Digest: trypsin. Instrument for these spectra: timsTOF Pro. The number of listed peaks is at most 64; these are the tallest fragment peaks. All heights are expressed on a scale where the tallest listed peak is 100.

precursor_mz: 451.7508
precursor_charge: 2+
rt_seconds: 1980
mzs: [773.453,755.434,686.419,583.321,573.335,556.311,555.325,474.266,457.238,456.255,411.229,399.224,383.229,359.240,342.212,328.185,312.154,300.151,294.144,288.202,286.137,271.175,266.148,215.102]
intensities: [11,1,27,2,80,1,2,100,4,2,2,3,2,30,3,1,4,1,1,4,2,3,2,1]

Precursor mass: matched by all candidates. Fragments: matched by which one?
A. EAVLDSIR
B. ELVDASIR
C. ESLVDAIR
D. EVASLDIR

C

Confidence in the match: 0.99
Labelled peaks:
  215.102 internal VD
  271.175 y2-NH3
  286.137 internal VDA
  288.202 y2
  312.154 b3-H2O
  328.185 internal LVD
  342.212 y3-NH3
  359.240 y3
  399.224 internal LVDA
  456.255 y4-H2O
  457.238 y4-NH3
  474.266 y4
  555.325 y5-H2O
  556.311 y5-NH3
  573.335 y5
  686.419 y6
  755.434 y7-H2O
  773.453 y7